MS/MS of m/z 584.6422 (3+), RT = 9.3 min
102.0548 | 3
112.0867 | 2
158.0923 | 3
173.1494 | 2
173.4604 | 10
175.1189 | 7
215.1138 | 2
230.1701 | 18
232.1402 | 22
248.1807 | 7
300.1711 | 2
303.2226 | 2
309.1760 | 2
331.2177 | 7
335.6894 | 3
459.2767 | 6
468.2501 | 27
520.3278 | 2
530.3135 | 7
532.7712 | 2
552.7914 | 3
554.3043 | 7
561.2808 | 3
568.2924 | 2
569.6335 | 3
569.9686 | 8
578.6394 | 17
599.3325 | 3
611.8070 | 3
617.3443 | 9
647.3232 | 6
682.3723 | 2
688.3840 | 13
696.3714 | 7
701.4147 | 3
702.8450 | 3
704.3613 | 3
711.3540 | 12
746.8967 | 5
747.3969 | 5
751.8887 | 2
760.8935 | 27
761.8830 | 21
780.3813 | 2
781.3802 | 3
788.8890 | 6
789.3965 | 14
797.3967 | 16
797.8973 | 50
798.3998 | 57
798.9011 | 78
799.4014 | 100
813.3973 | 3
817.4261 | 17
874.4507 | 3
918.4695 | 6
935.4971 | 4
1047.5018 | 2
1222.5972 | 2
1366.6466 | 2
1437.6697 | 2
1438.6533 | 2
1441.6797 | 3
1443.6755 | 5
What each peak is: 102.0548 is imm(E), 112.0867 is imm(R-NH3), 158.0923 is y1-NH3, 175.1189 is y1, 215.1138 is y2-NH3, 230.1701 is cleaved tag, 232.1402 is y2, 303.2226 is a1, 331.2177 is b1, 459.2767 is b2, 468.2501 is y6++, 530.3135 is b3, 532.7712 is y7++, 568.2924 is y8++, 578.6394 is precursor-H2O+++, 599.3325 is b4-H2O, 611.8070 is y9++, 617.3443 is b4, 647.3232 is y10++, 688.3840 is b5, 696.3714 is b9++, 701.4147 is y4-NH3, 702.8450 is y11-NH3++, 704.3613 is internal EGC[Carbamidomethyl]K[TMT6plex], 711.3540 is y11++, 751.8887 is b10-H2O++, 760.8935 is b10++, 789.3965 is b11++, 817.4261 is b6, 874.4507 is b7, 918.4695 is y6-NH3, 935.4971 is y6, 1047.5018 is y7-NH3, 1222.5972 is y9
Ranked matches:
* [TMT6plex]-TQASAEGC[Carbamidomethyl]K[TMT6plex]EGR, probability 0.99
Mods: a TMT 6/10/11-plex tag on the N-terminus, carbamidomethylation on C8 and a TMT 6/10/11-plex tag on K9 | Elemental formula: C65[13C]8H124N20[15N]2O25S | Theoretical neutral mass: 1750.9038 Da | Mass error: +0.6 ppm | Protein: Golgi-associated RAB2 interactor protein 4 (GARIN4, Q8IYT1)

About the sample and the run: Derived from Homo sapiens. Conditions of this sample: material: sperm from semen; clinical group: normal. Enzyme used for proteolysis: trypsin. Tandem mass spectra were obtained on Orbitrap Fusion by means of HCD fragmentation.